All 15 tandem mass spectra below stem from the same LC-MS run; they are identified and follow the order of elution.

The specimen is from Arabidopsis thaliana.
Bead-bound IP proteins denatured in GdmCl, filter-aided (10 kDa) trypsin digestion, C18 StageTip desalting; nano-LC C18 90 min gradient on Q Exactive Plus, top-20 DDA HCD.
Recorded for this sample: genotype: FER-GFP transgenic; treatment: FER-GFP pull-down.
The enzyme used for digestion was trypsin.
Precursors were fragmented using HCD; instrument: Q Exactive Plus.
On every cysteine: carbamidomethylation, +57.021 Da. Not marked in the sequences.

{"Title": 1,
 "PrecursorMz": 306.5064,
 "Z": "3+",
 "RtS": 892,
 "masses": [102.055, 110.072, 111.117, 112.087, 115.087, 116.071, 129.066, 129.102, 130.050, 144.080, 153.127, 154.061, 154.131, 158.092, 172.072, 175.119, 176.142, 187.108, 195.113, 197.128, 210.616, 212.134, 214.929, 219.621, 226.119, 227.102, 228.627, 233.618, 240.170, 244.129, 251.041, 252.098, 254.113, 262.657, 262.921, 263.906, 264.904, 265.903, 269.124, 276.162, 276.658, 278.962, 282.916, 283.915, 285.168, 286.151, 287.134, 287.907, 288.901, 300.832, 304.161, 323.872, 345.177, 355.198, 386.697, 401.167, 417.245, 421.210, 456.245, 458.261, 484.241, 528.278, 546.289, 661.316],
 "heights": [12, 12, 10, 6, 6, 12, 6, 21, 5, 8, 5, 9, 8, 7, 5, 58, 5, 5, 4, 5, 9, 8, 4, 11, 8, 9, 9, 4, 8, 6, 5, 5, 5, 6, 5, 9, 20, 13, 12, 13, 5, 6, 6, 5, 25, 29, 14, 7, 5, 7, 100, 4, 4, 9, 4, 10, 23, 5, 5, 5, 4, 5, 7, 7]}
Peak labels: 175.12 = y1+ +R, 304.16 = y2+ +E, 417.25 = y3+ +I, 546.29 = y4+ +E, 661.32 = y5+ +D, 129.10 = b2++ +KK, 158.09 = y1-NH3+, 286.15 = y2-H2O+, 287.13 = y2-NH3+, 528.28 = y4-H2O+, 386.70 = y6-NH3++, 240.17 = b2-NH3+, 355.20 = b3-NH3+, 484.24 = b4-NH3+, 300.83 = precursor-NH3+++, 244.13 = int KD, 102.06 = E immonium, 112.09 = R-NH3 immonium
Candidates: {"KKDEIER": "99%"}

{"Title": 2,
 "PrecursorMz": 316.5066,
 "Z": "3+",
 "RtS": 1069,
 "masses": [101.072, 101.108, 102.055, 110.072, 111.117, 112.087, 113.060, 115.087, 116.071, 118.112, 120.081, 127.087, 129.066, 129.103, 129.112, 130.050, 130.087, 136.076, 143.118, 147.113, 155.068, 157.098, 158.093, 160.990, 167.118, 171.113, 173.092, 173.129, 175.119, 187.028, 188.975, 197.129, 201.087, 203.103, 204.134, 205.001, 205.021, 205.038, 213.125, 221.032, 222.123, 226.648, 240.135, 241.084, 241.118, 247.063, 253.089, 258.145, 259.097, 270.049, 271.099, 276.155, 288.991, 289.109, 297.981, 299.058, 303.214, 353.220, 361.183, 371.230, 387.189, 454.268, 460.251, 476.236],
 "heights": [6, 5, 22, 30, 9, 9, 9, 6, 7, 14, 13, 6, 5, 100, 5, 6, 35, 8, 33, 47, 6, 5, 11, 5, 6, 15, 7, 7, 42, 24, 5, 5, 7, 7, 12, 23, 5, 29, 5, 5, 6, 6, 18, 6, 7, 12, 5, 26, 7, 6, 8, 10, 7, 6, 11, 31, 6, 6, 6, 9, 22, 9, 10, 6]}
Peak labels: 147.11 = y1+ +K, 276.16 = y2+ +E, 203.10 = y3++ +E, 476.24 = y4+ +A, 258.15 = b2+ +KE, 371.23 = b3+ +L, 129.10 = y1-H2O+, 130.09 = y1-NH3+, 387.19 = y3-H2O+, 240.14 = b2-H2O+, 241.12 = b2-NH3+, 353.22 = b3-H2O+, 454.27 = b4-H2O+, 101.11 = a1+, 102.06 = E immonium
Candidates: {"KELTAEEK": "99%"}

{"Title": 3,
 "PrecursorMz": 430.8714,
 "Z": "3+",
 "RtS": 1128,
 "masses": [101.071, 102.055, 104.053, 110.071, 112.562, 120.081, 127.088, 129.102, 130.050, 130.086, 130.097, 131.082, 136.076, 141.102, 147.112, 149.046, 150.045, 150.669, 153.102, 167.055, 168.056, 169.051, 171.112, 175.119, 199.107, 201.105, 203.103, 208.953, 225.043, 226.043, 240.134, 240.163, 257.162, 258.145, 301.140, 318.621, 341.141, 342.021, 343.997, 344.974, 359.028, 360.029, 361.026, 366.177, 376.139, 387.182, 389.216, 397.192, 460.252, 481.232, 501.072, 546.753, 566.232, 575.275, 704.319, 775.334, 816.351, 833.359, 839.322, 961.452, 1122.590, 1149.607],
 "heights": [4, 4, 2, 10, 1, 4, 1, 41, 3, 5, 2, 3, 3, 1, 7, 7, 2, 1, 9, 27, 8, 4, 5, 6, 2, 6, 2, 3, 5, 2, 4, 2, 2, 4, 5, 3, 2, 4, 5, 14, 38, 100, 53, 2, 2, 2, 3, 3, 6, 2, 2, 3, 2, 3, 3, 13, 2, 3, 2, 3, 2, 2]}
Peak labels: 147.11 = y1+ +K, 389.22 = y3+ +NQ, 460.25 = y4+ +A, 575.28 = y5+ +D, 704.32 = y6+ +E, 833.36 = y7+ +E, 961.45 = y8+ +K, 481.23 = y8++, 546.75 = y9++ +M, 199.11 = b2+ +TP, 129.10 = y1-H2O+, 130.09 = y1-NH3+, 257.16 = y2-H2O+, 258.15 = y2-NH3+, 171.11 = a2+, 101.07 = Q immonium, 102.06 = E immonium, 104.05 = M immonium
Candidates: {"TPMKEEDANQK": "90%"}

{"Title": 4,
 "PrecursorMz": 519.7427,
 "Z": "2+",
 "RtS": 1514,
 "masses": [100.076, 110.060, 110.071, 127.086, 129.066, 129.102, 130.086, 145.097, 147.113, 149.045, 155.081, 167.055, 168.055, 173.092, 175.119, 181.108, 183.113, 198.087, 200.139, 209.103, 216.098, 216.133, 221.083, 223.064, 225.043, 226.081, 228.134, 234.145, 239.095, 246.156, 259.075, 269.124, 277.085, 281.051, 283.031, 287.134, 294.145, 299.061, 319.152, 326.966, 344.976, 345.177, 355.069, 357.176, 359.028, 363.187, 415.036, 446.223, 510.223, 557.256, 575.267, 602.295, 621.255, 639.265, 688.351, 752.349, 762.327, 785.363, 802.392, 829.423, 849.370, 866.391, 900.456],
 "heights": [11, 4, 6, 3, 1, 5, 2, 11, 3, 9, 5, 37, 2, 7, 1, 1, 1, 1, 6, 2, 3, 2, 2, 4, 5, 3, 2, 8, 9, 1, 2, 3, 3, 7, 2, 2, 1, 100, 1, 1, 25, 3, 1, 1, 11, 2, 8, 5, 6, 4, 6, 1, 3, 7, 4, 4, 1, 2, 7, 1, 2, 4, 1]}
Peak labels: 147.11 = y1+ +K, 234.15 = y2+ +S, 363.19 = y3+ +E, 510.22 = y4+ +M[Oxidation], 639.27 = y5+ +E, 752.35 = y6+ +L, 866.39 = y7+ +N, 173.09 = b2+ +AT, 287.13 = b3+ +N, 129.10 = y1-H2O+, 130.09 = y1-NH3+, 216.13 = y2-H2O+, 345.18 = y3-H2O+, 446.22 = y4-CH4SO+, 575.27 = y5-CH4SO+, 621.26 = y5-H2O+, 688.35 = y6-CH4SO+, 802.39 = y7-CH4SO+, 849.37 = y7-NH3+, 155.08 = b2-H2O+, 269.12 = b3-H2O+, 145.10 = a2+
Candidates: {"ATNLEM[Oxidation]ESK": "99%"}

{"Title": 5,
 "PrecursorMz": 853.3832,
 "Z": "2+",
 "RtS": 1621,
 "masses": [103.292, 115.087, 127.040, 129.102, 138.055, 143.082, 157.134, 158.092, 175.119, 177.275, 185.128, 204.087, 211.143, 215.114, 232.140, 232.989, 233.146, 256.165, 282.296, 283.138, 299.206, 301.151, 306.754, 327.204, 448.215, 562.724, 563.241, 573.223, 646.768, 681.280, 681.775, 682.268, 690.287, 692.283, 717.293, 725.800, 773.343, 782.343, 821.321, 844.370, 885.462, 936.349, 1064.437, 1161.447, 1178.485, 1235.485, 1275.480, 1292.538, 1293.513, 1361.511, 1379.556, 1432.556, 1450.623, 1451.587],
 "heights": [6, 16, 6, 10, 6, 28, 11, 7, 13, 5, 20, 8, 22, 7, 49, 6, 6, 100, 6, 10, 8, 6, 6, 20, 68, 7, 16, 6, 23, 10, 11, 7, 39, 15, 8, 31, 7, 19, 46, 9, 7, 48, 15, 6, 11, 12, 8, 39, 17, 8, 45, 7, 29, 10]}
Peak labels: 175.12 = y1+ +R, 232.14 = y2+ +G, 448.22 = y4+ +SE, 563.24 = y5+ +D, 692.28 = y6+ +E, 821.32 = y7+ +E, 936.35 = y8+ +D, 1064.44 = y9+ +K, 1178.49 = y10+ +N, 1292.54 = y12+ +GG, 646.77 = y12++, 1379.56 = y13+ +S, 690.29 = y13++, 1450.62 = y14+ +A, 725.80 = y14++, 782.34 = y15++ +L, 143.08 = b2+ +AA, 256.17 = b3+ +L, 327.20 = b4+ +A, 158.09 = y1-NH3+, 215.11 = y2-NH3+, 1161.45 = y10-NH3+, 681.28 = y13-H2O++, 681.78 = y13-NH3++, 717.29 = y14-NH3++, 773.34 = y15-H2O++, 115.09 = a2+, 299.21 = a4+, 844.37 = precursor-H2O++, 157.13 = int AL-CO, 185.13 = int AL
Candidates: {"AALASGGNKDEEDSEGR": "99%"}

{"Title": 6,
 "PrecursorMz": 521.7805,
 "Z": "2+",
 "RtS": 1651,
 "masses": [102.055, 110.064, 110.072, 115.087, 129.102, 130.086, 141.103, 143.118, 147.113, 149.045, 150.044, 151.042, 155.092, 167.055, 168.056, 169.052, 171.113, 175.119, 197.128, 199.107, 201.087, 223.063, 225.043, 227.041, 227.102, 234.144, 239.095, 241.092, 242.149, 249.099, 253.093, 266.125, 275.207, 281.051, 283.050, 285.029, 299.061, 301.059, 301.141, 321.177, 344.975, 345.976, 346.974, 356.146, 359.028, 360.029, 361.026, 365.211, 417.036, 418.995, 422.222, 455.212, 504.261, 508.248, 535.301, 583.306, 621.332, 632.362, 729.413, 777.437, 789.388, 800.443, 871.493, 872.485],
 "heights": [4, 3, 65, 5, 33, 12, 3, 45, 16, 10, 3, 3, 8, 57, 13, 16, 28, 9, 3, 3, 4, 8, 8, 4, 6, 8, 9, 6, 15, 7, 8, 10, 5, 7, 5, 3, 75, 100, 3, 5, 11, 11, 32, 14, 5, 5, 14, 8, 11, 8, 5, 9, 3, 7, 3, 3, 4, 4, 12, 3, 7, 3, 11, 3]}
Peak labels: 147.11 = y1+ +K, 234.14 = y2+ +S, 321.18 = y3+ +S, 422.22 = y4+ +T, 535.30 = y5+ +L, 777.44 = y7+ +EL, 266.13 = b2+ +HQ, 508.25 = b4+ +EL, 621.33 = b5+ +L, 129.10 = y1-H2O+, 130.09 = y1-NH3+, 249.10 = b2-NH3+, 102.06 = E immonium, 110.07 = H immonium
Candidates: {"HQELLTSSK": "99%"}

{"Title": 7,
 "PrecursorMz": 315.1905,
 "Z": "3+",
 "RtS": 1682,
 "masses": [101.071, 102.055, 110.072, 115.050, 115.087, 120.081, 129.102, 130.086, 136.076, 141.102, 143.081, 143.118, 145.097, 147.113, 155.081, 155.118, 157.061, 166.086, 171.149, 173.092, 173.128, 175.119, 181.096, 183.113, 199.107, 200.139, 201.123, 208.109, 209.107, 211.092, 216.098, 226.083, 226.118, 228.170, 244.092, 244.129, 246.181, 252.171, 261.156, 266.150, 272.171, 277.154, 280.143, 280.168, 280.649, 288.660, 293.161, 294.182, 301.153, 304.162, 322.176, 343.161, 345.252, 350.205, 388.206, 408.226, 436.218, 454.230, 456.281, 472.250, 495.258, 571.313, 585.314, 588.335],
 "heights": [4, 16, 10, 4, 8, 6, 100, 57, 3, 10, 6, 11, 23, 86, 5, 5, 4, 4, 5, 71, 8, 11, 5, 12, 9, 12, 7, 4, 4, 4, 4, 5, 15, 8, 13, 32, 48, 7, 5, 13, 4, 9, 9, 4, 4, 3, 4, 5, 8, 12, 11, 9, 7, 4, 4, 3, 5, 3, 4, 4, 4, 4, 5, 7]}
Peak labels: 147.11 = y1+ +K, 246.18 = y2+ +V, 345.25 = y3+ +V, 173.13 = y3++, 588.34 = y5+ +NE, 129.10 = y1-H2O+, 130.09 = y1-NH3+, 228.17 = y2-H2O+, 456.28 = y4-H2O+, 571.31 = y5-NH3+, 350.21 = y6-NH3++, 200.14 = a2+, 343.16 = int NEV, 102.06 = E immonium
Candidates: {"NLKNEVVK": "98%"}

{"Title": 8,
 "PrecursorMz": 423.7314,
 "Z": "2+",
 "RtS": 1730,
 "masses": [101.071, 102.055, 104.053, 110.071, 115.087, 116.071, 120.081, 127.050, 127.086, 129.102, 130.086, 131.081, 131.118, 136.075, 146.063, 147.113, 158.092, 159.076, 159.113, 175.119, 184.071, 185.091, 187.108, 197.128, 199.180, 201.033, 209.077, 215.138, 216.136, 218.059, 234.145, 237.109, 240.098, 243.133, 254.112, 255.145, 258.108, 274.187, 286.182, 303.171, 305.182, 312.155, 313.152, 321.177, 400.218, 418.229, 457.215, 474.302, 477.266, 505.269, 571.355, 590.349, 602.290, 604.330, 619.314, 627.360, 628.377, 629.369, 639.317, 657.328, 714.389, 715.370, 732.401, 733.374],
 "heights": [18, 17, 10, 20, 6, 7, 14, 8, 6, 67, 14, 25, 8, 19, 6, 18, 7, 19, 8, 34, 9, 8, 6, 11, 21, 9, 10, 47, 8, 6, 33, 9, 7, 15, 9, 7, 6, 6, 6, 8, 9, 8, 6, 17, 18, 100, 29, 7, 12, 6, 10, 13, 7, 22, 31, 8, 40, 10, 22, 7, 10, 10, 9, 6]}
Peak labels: 147.11 = y1+ +K, 234.15 = y2+ +S, 321.18 = y3+ +S, 418.23 = y4+ +P, 604.33 = y6+ +SV, 733.37 = y7+ +E, 243.13 = b2+ +LE, 129.10 = y1-H2O+, 130.09 = y1-NH3+, 216.14 = y2-H2O+, 400.22 = y4-H2O+, 312.16 = b3-H2O+, 215.14 = a2+, 102.06 = E immonium
Candidates: {"LESVPSSK": "99%"}

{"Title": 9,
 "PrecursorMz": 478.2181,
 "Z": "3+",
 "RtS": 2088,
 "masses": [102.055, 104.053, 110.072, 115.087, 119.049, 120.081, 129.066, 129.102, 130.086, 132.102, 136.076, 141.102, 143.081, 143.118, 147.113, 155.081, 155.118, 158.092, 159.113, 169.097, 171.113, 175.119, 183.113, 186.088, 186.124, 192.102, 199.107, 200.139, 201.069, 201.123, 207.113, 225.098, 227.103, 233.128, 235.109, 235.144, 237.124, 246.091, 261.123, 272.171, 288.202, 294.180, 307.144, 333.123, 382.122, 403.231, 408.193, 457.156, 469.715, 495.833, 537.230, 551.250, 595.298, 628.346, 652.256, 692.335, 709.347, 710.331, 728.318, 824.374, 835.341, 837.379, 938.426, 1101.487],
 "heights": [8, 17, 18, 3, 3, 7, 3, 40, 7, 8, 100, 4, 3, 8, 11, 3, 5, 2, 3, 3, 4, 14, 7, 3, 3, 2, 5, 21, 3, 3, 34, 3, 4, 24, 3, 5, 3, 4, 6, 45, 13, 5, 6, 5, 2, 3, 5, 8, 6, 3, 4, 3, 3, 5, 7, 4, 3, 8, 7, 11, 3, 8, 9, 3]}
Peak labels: 147.11 = y1+ +K, 307.14 = y2+ +C, 408.19 = y3+ +T, 537.23 = y4+ +E, 652.26 = y5+ +D, 837.38 = y7+ +GK, 938.43 = y8+ +T, 469.72 = y8++, 1101.49 = y9+ +Y, 551.25 = y9++, 235.11 = b2+ +AY, 129.10 = y1-H2O+, 130.09 = y1-NH3+, 207.11 = a2+, 102.06 = E immonium, 136.08 = Y immonium
Candidates: {"AYPYTGKDETCK": "99%"}

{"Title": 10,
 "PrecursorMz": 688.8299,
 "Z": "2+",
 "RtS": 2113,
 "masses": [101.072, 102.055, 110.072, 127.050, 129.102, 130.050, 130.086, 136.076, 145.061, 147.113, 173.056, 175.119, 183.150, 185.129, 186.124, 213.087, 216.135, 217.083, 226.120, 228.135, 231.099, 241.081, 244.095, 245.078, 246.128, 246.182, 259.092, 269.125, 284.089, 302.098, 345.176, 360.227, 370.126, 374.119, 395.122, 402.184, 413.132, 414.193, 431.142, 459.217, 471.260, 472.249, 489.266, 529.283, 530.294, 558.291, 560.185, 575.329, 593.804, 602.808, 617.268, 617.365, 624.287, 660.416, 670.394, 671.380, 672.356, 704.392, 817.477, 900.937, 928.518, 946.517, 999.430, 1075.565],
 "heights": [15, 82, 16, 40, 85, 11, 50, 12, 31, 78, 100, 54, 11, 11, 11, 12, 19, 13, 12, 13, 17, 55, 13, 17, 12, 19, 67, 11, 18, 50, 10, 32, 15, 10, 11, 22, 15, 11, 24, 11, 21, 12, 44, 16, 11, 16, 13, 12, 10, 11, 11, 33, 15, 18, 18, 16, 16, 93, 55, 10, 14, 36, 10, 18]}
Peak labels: 147.11 = y1+ +K, 246.18 = y2+ +V, 360.23 = y3+ +N, 489.27 = y4+ +E, 617.37 = y5+ +K, 704.39 = y6+ +S, 817.48 = y7+ +L, 946.52 = y8+ +E, 1075.57 = y9+ +E, 602.81 = y10++ +E, 173.06 = b2+ +GD, 302.10 = b3+ +E, 431.14 = b4+ +E, 560.19 = b5+ +E, 129.10 = y1-H2O+, 130.09 = y1-NH3+, 471.26 = y4-H2O+, 472.25 = y4-NH3+, 928.52 = y8-H2O+, 529.28 = y9-H2O++, 593.80 = y10-H2O++, 284.09 = b3-H2O+, 413.13 = b4-H2O+, 999.43 = b9-H2O+, 145.06 = a2+, 216.14 = int SK, 217.08 = int DE-CO, 231.10 = int EE-CO, 241.08 = int EE-H2O, 244.10 = int EN, 245.08 = int DE, 259.09 = int EE, 345.18 = int SKE, 374.12 = int DEE, 459.22 = int SKEN, 102.06 = E immonium
Candidates: {"GDEEELSKENVK": "99%"}

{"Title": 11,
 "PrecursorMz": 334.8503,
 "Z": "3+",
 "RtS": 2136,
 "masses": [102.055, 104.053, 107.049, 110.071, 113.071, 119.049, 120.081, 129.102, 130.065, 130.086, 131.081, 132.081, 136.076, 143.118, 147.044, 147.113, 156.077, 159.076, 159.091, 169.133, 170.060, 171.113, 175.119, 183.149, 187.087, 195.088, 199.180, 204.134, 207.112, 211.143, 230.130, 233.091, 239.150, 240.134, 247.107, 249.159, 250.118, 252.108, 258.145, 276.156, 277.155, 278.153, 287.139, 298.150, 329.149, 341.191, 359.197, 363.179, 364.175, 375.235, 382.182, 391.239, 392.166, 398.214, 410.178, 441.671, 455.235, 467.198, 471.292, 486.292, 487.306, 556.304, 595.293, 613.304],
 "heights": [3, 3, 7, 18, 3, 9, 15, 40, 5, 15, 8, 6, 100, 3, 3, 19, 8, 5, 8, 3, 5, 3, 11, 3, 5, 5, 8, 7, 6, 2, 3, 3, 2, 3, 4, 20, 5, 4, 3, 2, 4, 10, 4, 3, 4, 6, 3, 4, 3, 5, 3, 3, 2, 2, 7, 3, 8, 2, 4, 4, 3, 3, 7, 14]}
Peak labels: 147.11 = y1+ +K, 204.13 = y2+ +G, 341.19 = y3+ +H, 398.21 = y4+ +G, 455.24 = y5+ +G, 613.30 = y7+ +GT, 277.16 = b2+ +YL, 129.10 = y1-H2O+, 130.09 = y1-NH3+, 595.29 = y7-H2O+, 298.15 = y7-H2O++, 249.16 = a2+, 131.08 = int GT-CO, 143.12 = int IG-CO, 159.08 = int GT, 171.11 = int IG, 195.09 = int GH, 252.11 = int GGH, 110.07 = H immonium, 136.08 = Y immonium
Candidates: {"YLIGTGGHGK": "99%"}

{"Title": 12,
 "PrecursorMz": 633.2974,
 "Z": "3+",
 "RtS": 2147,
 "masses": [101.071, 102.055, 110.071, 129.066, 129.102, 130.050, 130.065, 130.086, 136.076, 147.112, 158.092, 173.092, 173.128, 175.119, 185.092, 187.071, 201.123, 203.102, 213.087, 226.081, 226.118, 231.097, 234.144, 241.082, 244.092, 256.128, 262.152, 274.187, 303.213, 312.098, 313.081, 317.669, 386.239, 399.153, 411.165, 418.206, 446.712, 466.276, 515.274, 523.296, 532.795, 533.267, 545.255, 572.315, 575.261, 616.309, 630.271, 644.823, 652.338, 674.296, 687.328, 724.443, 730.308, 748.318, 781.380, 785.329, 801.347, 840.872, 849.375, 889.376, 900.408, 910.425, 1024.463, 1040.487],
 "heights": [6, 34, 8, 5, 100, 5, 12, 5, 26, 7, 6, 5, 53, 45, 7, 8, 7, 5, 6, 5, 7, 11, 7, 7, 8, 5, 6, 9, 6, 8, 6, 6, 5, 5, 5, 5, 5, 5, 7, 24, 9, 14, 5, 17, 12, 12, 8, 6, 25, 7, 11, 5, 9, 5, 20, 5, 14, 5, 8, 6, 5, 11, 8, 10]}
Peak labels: 175.12 = y1+ +R, 303.21 = y2+ +K, 466.28 = y3+ +Y, 523.30 = y4+ +G, 262.15 = y4++, 652.34 = y5+ +E, 781.38 = y6+ +E, 910.43 = y7+ +E, 1024.46 = y8+ +N, 785.33 = y13++, 849.38 = y14++ +K, 201.12 = b2+ +SL, 386.24 = b4+ +KG, 515.27 = b5+ +E, 158.09 = y1-NH3+, 317.67 = y5-H2O++, 446.71 = y7-H2O++, 748.32 = y12-NH3++, 840.87 = y14-NH3++, 173.13 = a2+, 102.06 = E immonium, 136.08 = Y immonium
Candidates: {"SLKGETEENEEEGYKR": "99%"}

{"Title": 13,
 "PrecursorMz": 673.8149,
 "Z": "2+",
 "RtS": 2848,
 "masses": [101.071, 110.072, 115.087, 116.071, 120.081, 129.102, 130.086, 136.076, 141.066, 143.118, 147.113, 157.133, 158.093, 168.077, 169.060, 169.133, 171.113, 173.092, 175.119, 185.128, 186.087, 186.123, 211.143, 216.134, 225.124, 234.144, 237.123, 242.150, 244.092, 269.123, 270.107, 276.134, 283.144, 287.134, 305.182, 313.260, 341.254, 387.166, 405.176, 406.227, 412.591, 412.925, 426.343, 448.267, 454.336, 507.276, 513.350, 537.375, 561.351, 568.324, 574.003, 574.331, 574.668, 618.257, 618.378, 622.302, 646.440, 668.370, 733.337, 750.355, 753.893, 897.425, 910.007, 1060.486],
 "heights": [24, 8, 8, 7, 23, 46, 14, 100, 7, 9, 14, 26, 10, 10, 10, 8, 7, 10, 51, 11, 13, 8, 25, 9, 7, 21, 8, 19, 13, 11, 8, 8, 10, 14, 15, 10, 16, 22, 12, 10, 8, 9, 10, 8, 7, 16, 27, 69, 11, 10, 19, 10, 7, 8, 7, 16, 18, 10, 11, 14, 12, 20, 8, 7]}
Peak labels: 147.11 = y1+ +K, 234.14 = y2+ +S, 305.18 = y3+ +A, 406.23 = y4+ +T, 507.28 = y5+ +T, 622.30 = y6+ +D, 750.36 = y7+ +Q, 897.43 = y8+ +F, 1060.49 = y9+ +Y, 186.09 = b2+ +QG, 287.13 = b3+ +T, 129.10 = y1-H2O+, 130.09 = y1-NH3+, 216.13 = y2-H2O+, 733.34 = y7-NH3+, 168.08 = b2-H2O+, 169.06 = b2-NH3+, 269.12 = b3-H2O+, 270.11 = b3-NH3+, 101.07 = a1+, 158.09 = a2+, 120.08 = F immonium, 136.08 = Y immonium
Candidates: {"QGTYFQDTTASK": "99%"}

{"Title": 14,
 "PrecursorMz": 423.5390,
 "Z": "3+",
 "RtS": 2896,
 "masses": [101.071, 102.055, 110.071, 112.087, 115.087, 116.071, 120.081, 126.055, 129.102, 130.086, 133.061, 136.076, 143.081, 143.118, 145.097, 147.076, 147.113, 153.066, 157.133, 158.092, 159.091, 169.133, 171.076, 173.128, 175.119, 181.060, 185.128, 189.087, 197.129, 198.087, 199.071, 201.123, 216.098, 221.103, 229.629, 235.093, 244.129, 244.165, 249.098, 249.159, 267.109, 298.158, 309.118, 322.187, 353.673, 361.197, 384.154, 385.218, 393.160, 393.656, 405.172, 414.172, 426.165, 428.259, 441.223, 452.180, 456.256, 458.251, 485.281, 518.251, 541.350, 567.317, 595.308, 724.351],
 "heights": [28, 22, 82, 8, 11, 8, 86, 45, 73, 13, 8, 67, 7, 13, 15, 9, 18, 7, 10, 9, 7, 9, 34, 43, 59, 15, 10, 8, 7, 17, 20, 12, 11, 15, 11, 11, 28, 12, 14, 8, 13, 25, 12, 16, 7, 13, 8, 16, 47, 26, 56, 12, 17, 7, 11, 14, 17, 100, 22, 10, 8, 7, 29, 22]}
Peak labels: 175.12 = y1+ +R, 361.20 = y2+ +W, 458.25 = y3+ +P, 229.63 = y3++, 595.31 = y4+ +H, 298.16 = y4++, 724.35 = y5+ +E, 158.09 = y1-NH3+, 441.22 = y3-NH3+, 353.67 = y5-H2O++, 518.25 = y8-NH3++, 199.07 = b2-H2O+, 102.06 = a1+, 189.09 = a2+, 101.07 = Q immonium, 110.07 = H immonium, 112.09 = R-NH3 immonium, 159.09 = W immonium
Candidates: {"ESQSIEHPWR": "99%"}

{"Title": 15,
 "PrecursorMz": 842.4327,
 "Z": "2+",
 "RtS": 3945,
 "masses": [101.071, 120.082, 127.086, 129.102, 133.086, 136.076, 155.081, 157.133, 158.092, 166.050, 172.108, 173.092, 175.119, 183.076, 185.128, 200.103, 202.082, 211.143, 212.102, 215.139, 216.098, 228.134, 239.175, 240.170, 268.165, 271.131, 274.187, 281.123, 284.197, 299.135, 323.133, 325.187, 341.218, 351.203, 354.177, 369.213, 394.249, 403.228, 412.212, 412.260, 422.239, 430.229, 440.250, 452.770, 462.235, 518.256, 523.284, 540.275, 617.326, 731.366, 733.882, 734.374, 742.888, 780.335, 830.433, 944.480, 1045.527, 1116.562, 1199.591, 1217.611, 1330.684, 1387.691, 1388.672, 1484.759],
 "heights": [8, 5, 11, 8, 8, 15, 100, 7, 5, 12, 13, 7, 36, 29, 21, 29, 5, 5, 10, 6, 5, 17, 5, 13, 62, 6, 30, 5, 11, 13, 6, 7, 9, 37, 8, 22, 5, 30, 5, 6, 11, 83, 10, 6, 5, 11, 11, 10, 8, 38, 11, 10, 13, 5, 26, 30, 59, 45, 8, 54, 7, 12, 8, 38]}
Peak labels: 175.12 = y1+ +R, 274.19 = y2+ +V, 403.23 = y3+ +E, 518.26 = y4+ +D, 617.33 = y5+ +V, 731.37 = y6+ +N, 830.43 = y7+ +V, 944.48 = y8+ +N, 1045.53 = y9+ +T, 1116.56 = y10+ +A, 1217.61 = y11+ +T, 1330.68 = y12+ +L, 1484.76 = y14+ +PG, 742.89 = y14++, 200.10 = b2+ +AQ, 354.18 = b4+ +PG, 158.09 = y1-NH3+, 1199.59 = y11-H2O+, 733.88 = y14-H2O++, 734.37 = y14-NH3++, 183.08 = b2-NH3+, 172.11 = a2+, 127.09 = int PG-CO, 155.08 = int PG, 173.09 = int TA, 215.14 = int LT, 216.10 = int TN, 268.17 = int PGL, 369.21 = int PGLT, 440.25 = int PGLTA, 101.07 = Q immonium
Candidates: {"AQPGLTATNVNVDEVR": "99%"}